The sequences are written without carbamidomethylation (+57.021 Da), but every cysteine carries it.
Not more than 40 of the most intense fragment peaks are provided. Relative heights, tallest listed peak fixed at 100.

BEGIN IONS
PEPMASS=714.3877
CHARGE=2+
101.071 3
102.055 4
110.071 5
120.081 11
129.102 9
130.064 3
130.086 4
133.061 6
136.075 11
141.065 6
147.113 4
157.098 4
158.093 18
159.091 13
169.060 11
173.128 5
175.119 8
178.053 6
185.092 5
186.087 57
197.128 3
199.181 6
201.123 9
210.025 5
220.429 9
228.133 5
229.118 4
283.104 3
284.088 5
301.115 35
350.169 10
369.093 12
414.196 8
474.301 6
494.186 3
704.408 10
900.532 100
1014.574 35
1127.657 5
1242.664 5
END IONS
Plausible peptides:
  NADLNPVMVVVTR, confident
Formula: C61H106N18O19S; Theoretical neutral mass: 1426.7602 Da; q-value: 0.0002
Fragment ions: y8 (900.532), b2 (186.087), y9 (1014.574), b3 (301.115), a2 (158.093), b2-NH3 (169.060), y6 (704.408), internal VT (201.123), b4 (414.196), y1 (175.119), y4 (474.301), b3-NH3 (284.088), internal VT-CO (173.128), internal LN (228.133), y10 (1127.657), internal DL (229.118), b3-H2O (283.104), internal PV (197.128)

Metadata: Digestion enzyme: trypsin. Which instrument? Orbitrap Fusion. Peaks come from MaxQuant's processed lists, in which most multiply charged fragments are given as 1+.